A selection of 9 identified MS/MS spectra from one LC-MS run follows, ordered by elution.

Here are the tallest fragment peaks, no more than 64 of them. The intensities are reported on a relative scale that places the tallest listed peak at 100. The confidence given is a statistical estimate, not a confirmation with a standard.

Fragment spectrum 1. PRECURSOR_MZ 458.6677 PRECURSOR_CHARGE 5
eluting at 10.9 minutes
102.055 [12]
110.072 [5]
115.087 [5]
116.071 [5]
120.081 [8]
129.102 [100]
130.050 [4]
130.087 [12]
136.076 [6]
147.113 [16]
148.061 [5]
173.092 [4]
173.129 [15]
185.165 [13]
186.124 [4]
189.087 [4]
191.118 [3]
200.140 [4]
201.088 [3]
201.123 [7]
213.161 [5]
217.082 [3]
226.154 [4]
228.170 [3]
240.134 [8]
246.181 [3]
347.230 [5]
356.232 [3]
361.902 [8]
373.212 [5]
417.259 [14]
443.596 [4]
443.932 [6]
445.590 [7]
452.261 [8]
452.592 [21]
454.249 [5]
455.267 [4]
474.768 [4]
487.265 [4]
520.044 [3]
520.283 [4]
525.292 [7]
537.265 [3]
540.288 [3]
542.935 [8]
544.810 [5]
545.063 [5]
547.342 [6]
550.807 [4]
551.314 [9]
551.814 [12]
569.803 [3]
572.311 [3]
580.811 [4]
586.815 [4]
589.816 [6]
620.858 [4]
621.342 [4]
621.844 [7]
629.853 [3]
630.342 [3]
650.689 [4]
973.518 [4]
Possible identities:
* LVKKEGGKATVETDTGKTVTVK, 90%
Elemental formula: C99H177N27O34
Calculated monoisotopic mass: 2288.2951 Da
Fragment matches: 129.102 y1-H2O, 147.113 y1, 417.259 y8(2+), 185.165 a2, 102.055 imm(E), 130.087 y1-NH3, 525.292 y10(2+), 547.342 y5, 589.816 y11(2+), 347.230 y3, 213.161 b2, 200.140 b5(3+), 580.811 y11-H2O(2+), 620.858 b12(2+), 474.768 y9(2+), 455.267 precursor-NH3(5+), 228.170 y2-H2O, 630.342 y12-H2O(2+), 246.181 y2

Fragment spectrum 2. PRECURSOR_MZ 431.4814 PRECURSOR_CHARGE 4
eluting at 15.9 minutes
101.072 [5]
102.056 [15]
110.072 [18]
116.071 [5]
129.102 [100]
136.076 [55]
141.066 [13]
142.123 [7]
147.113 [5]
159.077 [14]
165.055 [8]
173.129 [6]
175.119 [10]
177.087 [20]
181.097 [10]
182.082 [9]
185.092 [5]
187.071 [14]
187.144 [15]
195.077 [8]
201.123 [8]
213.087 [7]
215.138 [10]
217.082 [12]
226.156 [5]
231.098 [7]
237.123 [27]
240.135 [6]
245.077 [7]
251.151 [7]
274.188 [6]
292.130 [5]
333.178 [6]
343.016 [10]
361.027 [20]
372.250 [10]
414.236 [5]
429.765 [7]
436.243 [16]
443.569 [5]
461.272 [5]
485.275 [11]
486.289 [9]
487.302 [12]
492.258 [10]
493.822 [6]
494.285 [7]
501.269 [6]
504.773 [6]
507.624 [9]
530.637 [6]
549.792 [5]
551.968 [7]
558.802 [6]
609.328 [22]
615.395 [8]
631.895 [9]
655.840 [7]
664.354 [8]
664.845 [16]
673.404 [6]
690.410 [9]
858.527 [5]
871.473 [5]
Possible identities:
* LTYQTEEDKKNVVR, 99%
Elemental formula: C74H123N21O26
Calculated monoisotopic mass: 1721.8948 Da
Fragment matches: 136.076 imm(Y), 609.328 y10(2+), 664.845 y11-NH3(2+), 187.144 a2, 102.056 imm(E), 487.302 y4, 485.275 y8-H2O(2+), 372.250 y6(2+), 175.119 y1, 215.138 b2, 664.354 y11-H2O(2+), 615.395 y5, 429.765 y7(2+), 494.285 y8(2+), 501.269 internal EDKK, 274.188 y2, 558.802 y9(2+), 549.792 y9-H2O(2+), 101.072 imm(Q), 858.527 y7

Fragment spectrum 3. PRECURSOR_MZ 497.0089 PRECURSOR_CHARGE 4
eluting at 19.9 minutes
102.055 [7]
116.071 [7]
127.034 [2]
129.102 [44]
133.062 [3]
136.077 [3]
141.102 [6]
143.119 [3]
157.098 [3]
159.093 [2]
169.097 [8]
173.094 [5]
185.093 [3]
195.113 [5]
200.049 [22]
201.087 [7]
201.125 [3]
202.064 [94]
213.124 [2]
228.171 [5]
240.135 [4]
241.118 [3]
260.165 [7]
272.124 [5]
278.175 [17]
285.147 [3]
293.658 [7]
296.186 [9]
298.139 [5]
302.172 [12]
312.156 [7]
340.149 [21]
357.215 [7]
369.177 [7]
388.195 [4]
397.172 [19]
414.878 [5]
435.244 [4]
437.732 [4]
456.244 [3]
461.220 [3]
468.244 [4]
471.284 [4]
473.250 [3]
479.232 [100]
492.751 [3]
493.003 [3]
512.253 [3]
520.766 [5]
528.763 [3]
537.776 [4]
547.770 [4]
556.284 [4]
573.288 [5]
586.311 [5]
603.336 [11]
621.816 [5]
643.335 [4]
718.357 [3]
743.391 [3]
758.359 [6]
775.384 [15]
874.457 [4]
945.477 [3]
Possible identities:
* KEVKEEPAEAVGDWRKN, 99%
Elemental formula: C86H137N25O29
Calculated monoisotopic mass: 1984.0014 Da
Fragment matches: 775.384 y6, 302.172 y4(2+), 603.336 y4, 102.055 imm(E), 293.658 y4-NH3(2+), 357.215 b3, 369.177 internal PAEA, 758.359 y6-NH3, 621.816 y11(2+), 586.311 y4-NH3, 414.878 y11(3+), 272.124 internal AEA, 298.139 internal EPA, 573.288 y10(2+), 520.766 b9(2+), 437.732 y7(2+), 468.244 internal PAEAV, 240.135 b2-H2O, 388.195 y6(2+), 547.770 b10-NH3(2+), 556.284 b10(2+), 537.776 y9(2+), 874.457 y7, 471.284 internal WRK, 241.118 b2-NH3, 473.250 y8(2+), 945.477 y8, 133.062 y1, 528.763 y9-H2O(2+), 512.253 b9-NH3(2+), 456.244 b8(2+), 718.357 y5, 492.751 precursor-NH3(4+), 493.003 precursor-NH3(4+) M+1, 743.391 b6, 159.093 imm(W)

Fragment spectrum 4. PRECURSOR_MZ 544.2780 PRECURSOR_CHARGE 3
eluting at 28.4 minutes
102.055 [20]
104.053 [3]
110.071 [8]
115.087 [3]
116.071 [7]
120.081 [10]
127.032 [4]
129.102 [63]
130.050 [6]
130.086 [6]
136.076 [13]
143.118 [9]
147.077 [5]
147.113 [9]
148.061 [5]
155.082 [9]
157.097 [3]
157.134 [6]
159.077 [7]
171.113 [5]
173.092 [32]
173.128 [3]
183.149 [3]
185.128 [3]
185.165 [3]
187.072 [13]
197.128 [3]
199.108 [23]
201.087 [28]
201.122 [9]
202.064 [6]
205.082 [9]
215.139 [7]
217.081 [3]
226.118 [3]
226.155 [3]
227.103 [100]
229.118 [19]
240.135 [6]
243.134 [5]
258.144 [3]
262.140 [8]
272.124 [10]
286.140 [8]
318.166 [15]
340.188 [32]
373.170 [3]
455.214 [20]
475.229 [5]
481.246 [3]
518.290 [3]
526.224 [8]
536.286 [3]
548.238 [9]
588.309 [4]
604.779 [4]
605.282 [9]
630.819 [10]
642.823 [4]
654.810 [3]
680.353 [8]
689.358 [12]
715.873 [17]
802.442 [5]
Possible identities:
* AEAVGDWRKNIEDK, 90%
Elemental formula: C70H111N21O24
Calculated monoisotopic mass: 1629.8111 Da
Fragment matches: 129.102 y1-H2O, 173.092 a2, 201.087 b2, 102.055 imm(E), 715.873 y12(2+), 630.819 y10(2+), 272.124 b3, 147.113 y1, 262.140 y2, 680.353 y11(2+), 130.086 y1-NH3, 536.286 y8-NH3(2+), 373.170 y3-H2O

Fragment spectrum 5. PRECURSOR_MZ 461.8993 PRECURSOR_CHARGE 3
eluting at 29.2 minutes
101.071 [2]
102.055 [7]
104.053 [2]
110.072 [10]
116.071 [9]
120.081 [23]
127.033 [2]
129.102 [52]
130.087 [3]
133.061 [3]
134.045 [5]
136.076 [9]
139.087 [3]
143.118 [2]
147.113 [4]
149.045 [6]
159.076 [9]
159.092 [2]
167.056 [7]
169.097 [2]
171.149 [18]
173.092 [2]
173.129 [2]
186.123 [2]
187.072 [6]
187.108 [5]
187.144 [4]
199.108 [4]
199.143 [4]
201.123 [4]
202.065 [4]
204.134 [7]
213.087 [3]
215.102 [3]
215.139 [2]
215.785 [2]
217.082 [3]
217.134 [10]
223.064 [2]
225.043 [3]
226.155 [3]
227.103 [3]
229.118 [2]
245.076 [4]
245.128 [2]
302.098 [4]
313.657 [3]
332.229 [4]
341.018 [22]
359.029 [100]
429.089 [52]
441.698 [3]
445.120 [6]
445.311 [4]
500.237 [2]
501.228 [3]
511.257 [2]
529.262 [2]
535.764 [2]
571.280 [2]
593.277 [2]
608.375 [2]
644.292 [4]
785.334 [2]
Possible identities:
* VVDADEM[+15.9949]YLKGK, 90%
Elemental formula: C60H98N14O21S
Calculated monoisotopic mass: 1382.6752 Da
Fragment matches: 129.102 y1-H2O, 171.149 a2, 136.076 imm(Y), 204.134 y2, 102.055 imm(E), 187.108 y2-NH3, 332.229 y3, 147.113 y1, 199.143 b2, 445.311 y4, 130.087 y1-NH3, 104.053 imm(M), 535.764 y9(2+), 186.123 y2-H2O, 593.277 y10(2+), 608.375 y5, 500.237 b5

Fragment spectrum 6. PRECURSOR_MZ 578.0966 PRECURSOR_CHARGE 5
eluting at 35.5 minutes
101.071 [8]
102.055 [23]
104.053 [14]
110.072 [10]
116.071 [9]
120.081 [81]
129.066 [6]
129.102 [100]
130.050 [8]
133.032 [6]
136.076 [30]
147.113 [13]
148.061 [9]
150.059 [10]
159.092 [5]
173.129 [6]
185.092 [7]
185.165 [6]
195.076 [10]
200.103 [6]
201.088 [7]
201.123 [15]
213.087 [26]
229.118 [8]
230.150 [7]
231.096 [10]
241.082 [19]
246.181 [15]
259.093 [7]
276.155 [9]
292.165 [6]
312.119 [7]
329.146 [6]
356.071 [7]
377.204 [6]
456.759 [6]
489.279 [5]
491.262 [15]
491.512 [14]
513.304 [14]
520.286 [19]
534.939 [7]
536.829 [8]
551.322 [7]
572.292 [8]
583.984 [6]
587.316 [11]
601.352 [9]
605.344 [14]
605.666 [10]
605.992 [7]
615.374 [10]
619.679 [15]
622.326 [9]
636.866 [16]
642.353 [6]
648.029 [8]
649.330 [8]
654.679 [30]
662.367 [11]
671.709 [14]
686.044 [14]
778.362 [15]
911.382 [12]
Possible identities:
* YKVEEEFPDLSKHNNHMAKVLTKE, 90%
Elemental formula: C128H200N34O40S
Calculated monoisotopic mass: 2885.4382 Da
Fragment matches: 120.081 imm(F), 136.076 imm(Y), 654.679 y17(3+), 102.055 imm(E), 520.286 b4, 778.362 b6, 104.053 imm(M), 110.072 imm(H), 622.326 y16(3+), 276.155 y2, 148.061 y1, 649.330 b5, 130.050 y1-H2O, 534.939 b13(3+), 377.204 y3, 583.984 y15(3+), 292.165 b2

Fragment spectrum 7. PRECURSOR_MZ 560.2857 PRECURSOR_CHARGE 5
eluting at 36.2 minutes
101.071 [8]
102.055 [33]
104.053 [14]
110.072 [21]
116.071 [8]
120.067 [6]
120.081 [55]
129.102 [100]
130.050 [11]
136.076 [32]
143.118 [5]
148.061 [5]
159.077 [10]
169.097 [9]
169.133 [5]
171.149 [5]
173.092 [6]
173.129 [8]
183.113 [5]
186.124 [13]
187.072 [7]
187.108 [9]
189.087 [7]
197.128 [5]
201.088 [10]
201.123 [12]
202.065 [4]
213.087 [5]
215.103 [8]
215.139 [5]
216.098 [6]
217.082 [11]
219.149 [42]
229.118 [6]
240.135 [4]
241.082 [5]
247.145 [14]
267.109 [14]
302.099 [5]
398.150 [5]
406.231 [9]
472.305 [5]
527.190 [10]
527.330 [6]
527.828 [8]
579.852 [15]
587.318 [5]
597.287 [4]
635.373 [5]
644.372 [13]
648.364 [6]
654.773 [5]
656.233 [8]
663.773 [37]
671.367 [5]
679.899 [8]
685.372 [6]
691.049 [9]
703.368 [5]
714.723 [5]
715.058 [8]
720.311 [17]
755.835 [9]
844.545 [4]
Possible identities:
* HEMEEAQERADIAESQVNKLRVKS, 99%
Elemental formula: C115H193N37O42S
Calculated monoisotopic mass: 2796.3825 Da
Fragment matches: 663.773 b11(2+), 102.055 imm(E), 110.072 imm(H), 720.311 b12(2+), 579.852 y10(2+), 267.109 b2, 104.053 imm(M), 644.372 y11(2+), 527.190 b4, 691.049 y18(3+), 755.835 b13(2+), 715.058 y19(3+) M+1, 101.071 imm(Q), 656.233 b5, 527.828 y9-NH3(2+), 679.899 y12(2+), 527.330 y9-H2O(2+), 648.364 y17(3+), 635.373 y11-H2O(2+), 671.367 y12-NH3(2+), 398.150 b3, 654.773 b11-H2O(2+), 714.723 y19(3+), 472.305 y8(2+), 844.545 y7

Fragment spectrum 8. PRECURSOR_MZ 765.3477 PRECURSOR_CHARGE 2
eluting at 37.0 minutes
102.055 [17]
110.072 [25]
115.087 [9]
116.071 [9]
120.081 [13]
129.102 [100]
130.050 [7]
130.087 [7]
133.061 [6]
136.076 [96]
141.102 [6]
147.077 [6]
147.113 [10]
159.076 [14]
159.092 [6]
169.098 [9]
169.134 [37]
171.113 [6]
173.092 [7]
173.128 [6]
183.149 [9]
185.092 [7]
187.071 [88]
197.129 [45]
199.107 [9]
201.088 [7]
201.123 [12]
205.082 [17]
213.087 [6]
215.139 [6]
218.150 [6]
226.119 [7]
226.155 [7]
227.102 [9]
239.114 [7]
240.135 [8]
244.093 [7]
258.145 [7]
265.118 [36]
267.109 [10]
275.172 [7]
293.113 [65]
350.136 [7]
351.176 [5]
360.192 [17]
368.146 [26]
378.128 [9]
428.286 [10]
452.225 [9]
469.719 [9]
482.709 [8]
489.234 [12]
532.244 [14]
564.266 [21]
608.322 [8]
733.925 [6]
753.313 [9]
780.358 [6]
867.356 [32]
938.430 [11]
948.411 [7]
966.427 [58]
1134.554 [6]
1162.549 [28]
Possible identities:
* DAGDGVTHNVPVYEG, 99%
Elemental formula: C65H96N18O25
Calculated monoisotopic mass: 1528.6794 Da
Fragment matches: 136.076 imm(Y), 187.071 b2, 293.113 internal YE, 966.427 b10, 197.129 internal VP, 169.134 internal VP-CO, 265.118 internal YE-CO, 867.356 b9, 1162.549 b12, 368.146 y3, 110.072 imm(H), 564.266 y5, 102.055 imm(E), 205.082 y2, 360.192 internal PVY, 159.076 a2, 532.244 b11(2+), 489.234 internal PVYE, 201.123 internal VT, 938.430 a10, 452.225 internal VTHN, 753.313 b8, 240.135 internal GVT-H2O, 350.136 y3-H2O, 239.114 internal TH, 258.145 internal GVT, 948.411 b10-H2O, 244.093 b3, 173.128 internal VT-CO, 1134.554 a12, 351.176 internal HNV

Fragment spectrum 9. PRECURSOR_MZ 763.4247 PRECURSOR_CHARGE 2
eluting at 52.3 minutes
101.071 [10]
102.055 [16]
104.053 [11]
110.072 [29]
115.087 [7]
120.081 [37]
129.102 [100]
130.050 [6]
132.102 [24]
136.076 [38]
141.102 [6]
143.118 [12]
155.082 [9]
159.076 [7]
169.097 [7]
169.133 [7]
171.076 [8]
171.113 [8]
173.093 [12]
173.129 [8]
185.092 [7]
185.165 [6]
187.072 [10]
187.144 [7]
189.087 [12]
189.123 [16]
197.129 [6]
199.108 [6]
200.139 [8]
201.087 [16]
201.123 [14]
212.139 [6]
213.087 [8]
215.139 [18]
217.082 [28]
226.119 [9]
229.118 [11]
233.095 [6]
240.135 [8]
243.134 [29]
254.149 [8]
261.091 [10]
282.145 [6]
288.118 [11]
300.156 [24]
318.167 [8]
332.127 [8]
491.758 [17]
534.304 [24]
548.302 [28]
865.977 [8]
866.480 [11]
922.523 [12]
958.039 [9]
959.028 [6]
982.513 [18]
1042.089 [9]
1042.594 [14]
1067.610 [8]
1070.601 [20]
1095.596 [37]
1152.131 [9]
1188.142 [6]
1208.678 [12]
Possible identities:
* AKVIHDNFGIIEGL, 90%
Elemental formula: C70H112N18O20
Calculated monoisotopic mass: 1524.8300 Da
Fragment matches: 1095.596 b10, 120.081 imm(F), 110.072 imm(H), 548.302 b10(2+), 300.156 y3-H2O, 132.102 y1, 982.513 b9, 491.758 b9(2+), 189.123 y2, 102.055 imm(E), 1208.678 b11, 200.139 b2, 171.113 y2-H2O, 318.167 y3

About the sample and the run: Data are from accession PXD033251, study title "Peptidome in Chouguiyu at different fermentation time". The biological source of the sample is Siniperca chuatsi. Sample details: material: fermented fish (Chouguiyu); treatment: spontaneous fermentation; time: 8 days fermentation; extract: peptide extract (0.01 M HCl, ethanol deproteinised). No protease was added before measurement. MS2 spectra: HCD, acquired on Q Exactive HF.